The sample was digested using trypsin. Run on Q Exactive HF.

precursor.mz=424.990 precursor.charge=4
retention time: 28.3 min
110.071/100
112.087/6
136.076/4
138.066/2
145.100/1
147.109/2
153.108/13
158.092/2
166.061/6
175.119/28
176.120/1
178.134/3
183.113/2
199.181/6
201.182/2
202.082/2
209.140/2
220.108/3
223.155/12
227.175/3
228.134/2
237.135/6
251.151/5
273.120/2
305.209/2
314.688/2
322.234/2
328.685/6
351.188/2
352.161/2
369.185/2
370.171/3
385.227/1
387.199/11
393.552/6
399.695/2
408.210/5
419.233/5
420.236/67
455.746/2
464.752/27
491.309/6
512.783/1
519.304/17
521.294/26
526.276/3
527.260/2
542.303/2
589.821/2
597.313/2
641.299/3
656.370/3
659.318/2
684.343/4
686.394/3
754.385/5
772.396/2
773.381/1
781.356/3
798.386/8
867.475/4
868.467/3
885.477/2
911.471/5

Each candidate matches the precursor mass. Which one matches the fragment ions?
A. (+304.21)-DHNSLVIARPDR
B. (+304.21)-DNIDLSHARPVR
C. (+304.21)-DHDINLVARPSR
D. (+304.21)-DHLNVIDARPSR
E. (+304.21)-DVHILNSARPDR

Option E.

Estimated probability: 0.99
Peaks accounted for:
H immonium	110.071
R-NH3 immonium	112.087
y1-NH3	158.092
y1	175.119
y1 13C	176.120
IL-CO internal	199.181
NS internal	202.082
VH-CO internal	209.140
HI-CO internal	223.155
IL internal	227.175
LN internal	228.134
VH internal	237.135
HI internal	251.151
y2-NH3	273.120
b3²⁺	328.685
y6²⁺	351.188
y3-H2O	369.185
y3-NH3	370.171
b4²⁺	385.227
y3	387.199
y10³⁺	393.552
y7-NH3²⁺	399.695
y7²⁺	408.210
b1	420.236
y8-H2O²⁺	455.746
y8²⁺	464.752
a2	491.309
y9-NH3²⁺	512.783
b2	519.304
y9²⁺	521.294
y4-NH3	526.276
b7²⁺	542.303
y10²⁺	589.821
y5-NH3	597.313
b3	656.370
y6-NH3	684.343
y7-NH3	798.386
y8-NH3	911.471